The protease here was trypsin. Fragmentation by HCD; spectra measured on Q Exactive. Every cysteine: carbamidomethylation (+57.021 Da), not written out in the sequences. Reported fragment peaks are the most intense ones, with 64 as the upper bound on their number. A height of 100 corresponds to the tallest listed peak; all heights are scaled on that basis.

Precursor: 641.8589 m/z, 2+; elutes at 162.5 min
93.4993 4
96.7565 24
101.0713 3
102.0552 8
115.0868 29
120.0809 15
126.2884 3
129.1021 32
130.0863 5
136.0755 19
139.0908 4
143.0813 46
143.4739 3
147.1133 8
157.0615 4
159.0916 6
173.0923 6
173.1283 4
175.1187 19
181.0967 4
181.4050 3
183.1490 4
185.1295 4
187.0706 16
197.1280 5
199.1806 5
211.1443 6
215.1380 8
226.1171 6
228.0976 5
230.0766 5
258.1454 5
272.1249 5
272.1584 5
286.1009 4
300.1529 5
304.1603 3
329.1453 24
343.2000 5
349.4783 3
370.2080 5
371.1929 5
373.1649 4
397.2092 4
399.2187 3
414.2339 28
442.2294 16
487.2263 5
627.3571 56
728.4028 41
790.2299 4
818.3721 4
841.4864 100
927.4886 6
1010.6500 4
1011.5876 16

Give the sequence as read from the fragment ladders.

The precursor ion (m/z 641.8589, charge 2+) has a neutral mass of 1281.703 Da.

The y series goes from the C-terminus, and its starting value is water plus a proton (19.018):
y1 175.1187: +156.1009 = R
y(n) 627.3571: +452.2384 = a gap, left open
y(n) 728.4028: +101.0457 = T
y(n) 841.4864: +113.0836 = L/I
y(n) 1011.5876: +170.1012 = maybe A + V, or G + L/I; order not shown
Subtract the last y ion from the whole peptide (MH+): 271.12 = maybe D + R; order not shown

The b series goes from the N-terminus, and its starting value is a proton (1.007):
b2 143.0813: +142.0740 = maybe A + A
b3 272.1249: +129.0436 = E
b4 329.1453: +57.0204 = G
b5 442.2294: +113.0841 = L/I

That gives [gap 142.0740]EGLLT[gap 452.2384]R; these steps do not settle the rest. Each L may be isoleucine.

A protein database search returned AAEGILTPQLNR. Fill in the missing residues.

AA weighs 142.074, for the gap of 142.0740.
PQLN weighs 452.238, for the gap of 452.2384.
The whole peptide comes to 1281.704 Da, against 1281.703 measured.

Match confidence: 99%
Peak identities:
mz,ion
101.0713,immonium Q
102.0552,immonium E
115.0868,a2
143.0813,b2
175.1187,y1
187.0706,int(EG)
197.1280,int(LT-18)
215.1380,int(LT)
226.1171,int(PQ)
272.1249,b3
300.1529,int(EGI)
329.1453,b4
371.1929,int(AEGI)
414.2339,a5
442.2294,b5
627.3571,y5
728.4028,y6
841.4864,y7
1011.5876,y9